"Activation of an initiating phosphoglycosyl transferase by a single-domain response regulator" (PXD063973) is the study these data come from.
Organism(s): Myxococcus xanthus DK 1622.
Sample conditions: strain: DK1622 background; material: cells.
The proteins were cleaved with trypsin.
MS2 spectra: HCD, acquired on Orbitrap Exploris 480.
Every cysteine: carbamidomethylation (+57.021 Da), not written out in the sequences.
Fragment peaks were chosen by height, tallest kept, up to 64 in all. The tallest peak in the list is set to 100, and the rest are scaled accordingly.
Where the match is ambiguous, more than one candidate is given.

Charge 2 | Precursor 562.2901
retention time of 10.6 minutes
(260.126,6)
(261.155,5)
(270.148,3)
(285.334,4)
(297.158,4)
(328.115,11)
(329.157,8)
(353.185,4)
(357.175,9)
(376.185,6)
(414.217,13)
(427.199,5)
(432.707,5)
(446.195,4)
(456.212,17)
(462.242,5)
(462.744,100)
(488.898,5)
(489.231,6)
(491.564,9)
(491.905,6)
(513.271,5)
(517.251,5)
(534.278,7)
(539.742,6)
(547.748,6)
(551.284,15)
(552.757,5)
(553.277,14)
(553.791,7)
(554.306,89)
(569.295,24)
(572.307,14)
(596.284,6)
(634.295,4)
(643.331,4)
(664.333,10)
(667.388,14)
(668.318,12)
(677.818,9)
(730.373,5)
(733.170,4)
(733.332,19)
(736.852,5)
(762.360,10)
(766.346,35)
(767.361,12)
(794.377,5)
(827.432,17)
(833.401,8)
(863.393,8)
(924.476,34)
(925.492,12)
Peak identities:
261.155	y3 +KGG
376.185	y4 +D
572.307	y6 +PV
643.331	y7 +A
730.373	y8 +S
827.432	y9 +P
414.217	y9++
924.476	y10 +P
462.744	y10++
297.158	b3 +QAP
357.175	y8-NH3++
553.277	prec-H2O++
353.185	int(APPS)
ID: QAPPSAPVDKGG (confident, 99%)
Formula: C48H78N14O17 | Monoisotopic mass: 1122.5669 Da | Precursor mass error: -1.1 ppm | Matched intensity: 35% | Organism: Myxococcus xanthus | Precursor neutral mass: 1122.566 Da